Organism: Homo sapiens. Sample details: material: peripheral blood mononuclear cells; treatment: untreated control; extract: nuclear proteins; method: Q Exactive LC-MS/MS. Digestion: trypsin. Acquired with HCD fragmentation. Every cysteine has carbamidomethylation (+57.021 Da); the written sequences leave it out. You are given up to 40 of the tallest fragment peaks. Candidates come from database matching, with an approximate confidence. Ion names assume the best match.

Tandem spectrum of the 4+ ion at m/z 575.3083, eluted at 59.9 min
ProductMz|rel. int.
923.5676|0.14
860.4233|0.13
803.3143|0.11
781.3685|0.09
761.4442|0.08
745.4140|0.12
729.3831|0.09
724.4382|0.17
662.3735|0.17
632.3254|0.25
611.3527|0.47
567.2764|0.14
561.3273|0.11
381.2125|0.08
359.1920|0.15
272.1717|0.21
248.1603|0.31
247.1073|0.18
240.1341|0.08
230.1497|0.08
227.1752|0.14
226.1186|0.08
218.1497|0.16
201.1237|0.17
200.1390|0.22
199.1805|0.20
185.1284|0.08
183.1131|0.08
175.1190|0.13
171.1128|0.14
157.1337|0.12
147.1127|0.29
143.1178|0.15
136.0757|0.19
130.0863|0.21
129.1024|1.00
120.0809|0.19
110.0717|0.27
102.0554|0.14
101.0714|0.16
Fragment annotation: [(129.1024, "y1-18"), (248.1603, "y2"), (147.1127, "y1"), (110.0717, "immonium H"), (200.1390, "a3"), (130.0863, "y1-17"), (662.3735, "y6"), (101.0714, "immonium Q"), (359.1920, "y3-18"), (143.1178, "a2"), (102.0554, "immonium E"), (171.1128, "b2"), (561.3273, "y5"), (230.1497, "y2-18"), (761.4442, "y7")]
Assignment: LGGANKEMTHLQKEVTAIETK
Match probability: 0.90
Elemental formula: C98H168N28O33S